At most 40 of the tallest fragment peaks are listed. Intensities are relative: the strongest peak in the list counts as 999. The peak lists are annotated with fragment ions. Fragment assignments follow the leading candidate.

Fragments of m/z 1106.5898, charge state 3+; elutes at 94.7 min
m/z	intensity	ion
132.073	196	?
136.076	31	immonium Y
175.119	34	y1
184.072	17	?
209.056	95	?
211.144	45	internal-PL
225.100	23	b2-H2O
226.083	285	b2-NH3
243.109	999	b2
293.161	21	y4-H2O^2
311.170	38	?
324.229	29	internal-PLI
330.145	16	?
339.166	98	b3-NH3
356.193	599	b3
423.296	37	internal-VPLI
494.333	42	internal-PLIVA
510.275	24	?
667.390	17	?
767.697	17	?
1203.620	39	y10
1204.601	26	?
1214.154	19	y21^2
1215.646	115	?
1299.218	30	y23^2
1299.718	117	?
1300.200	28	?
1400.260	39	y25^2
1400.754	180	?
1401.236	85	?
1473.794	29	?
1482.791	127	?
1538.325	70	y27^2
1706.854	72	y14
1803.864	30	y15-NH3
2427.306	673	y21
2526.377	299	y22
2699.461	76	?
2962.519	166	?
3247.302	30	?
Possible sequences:
  NQIYTTAVPLIVAINPYKDLGNTTNEWIR (0.90)
Modified residues: none; Elemental formula: C151H237N39O45; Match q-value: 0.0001; Protein: Myosin-A (MyoA, Q8IDR3); Protein positions: 124-152; Organism: Plasmodium falciparum

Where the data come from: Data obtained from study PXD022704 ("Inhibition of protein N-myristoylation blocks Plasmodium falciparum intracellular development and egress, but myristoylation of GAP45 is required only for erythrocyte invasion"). The specimen is from Plasmodium falciparum 3D7. The study tests how inhibiting N-myristoyltransferase with IMP-1002 during schizogony affects protein myristoylation in synchronized blood-stage Plasmodium falciparum. Parasites were metabolically labelled with the myristic acid analogue YnMyr for 11 hours (34 to 45 hours post-invasion) in the presence of IMP-1002 or DMSO. Labelled proteins were click-tagged, enriched on neutravidin and quantified label-free, with 3 biological replicates each injected 3 times. Sample conditions: strain: 3D7; material: schizont-stage parasites (saponin-lysed infected erythrocytes); treatment: vehicle (DMSO); time: 11 hours labelling, 34 to 45 hours post-invasion; medium: RPMI 1640 with Albumax II; extract: YnMyr-labelled proteins, neutravidin enriched. Peptides were produced with trypsin as the protease. The spectra were recorded on Q Exactive.